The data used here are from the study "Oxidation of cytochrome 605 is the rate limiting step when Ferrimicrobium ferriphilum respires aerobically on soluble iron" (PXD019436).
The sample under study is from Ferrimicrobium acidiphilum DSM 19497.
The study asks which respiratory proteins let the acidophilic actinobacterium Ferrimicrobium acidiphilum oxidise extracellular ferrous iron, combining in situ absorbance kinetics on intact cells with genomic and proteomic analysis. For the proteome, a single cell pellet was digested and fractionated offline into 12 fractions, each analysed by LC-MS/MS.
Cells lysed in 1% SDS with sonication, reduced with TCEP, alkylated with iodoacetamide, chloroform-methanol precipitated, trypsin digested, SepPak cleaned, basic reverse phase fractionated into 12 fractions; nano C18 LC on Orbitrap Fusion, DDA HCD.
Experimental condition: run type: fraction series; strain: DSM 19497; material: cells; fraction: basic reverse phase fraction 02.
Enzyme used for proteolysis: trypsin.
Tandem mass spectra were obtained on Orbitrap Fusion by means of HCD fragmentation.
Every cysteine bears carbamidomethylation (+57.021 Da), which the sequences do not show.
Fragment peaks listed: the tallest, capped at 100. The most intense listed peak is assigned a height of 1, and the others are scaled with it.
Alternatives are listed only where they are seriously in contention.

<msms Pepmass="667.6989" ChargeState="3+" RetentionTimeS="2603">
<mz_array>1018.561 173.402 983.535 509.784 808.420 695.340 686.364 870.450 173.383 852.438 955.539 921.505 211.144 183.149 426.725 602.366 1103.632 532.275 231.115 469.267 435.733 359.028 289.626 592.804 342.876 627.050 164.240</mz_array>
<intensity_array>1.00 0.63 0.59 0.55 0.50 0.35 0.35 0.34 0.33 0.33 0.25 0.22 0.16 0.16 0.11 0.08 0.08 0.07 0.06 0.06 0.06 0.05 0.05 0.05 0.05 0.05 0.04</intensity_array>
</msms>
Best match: FIRPGDPSIPLLYEVER
Probability correct: 0.90
Mods: none; Elemental formula: C93H145N23O26; Share of listed intensity explained: 77%; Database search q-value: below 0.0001; Protein: Acyl-CoA thioesterase 2 (tesB, A0A0D8FYP1); Precursor neutral mass: 2000.075 Da; Peptide ends: one end was not made by the enzyme; Residues whose order the peaks leave open: F1-D6, P7-S8, E14-R17
Fragment ions: 1018.561 is y8+ | 983.535 is b9+ | 509.784 is y8++ | 808.420 is y6+ | 695.340 is y5+ | 686.364 is b6+ | 870.450 is b8+ | 852.438 is b8-H2O+ | 955.539 is a9+ | 921.505 is y7+ | 211.144 is IP internal | 183.149 is IP-CO internal | 426.725 is b8-H2O++ | 532.275 is y4+ | 435.733 is b8++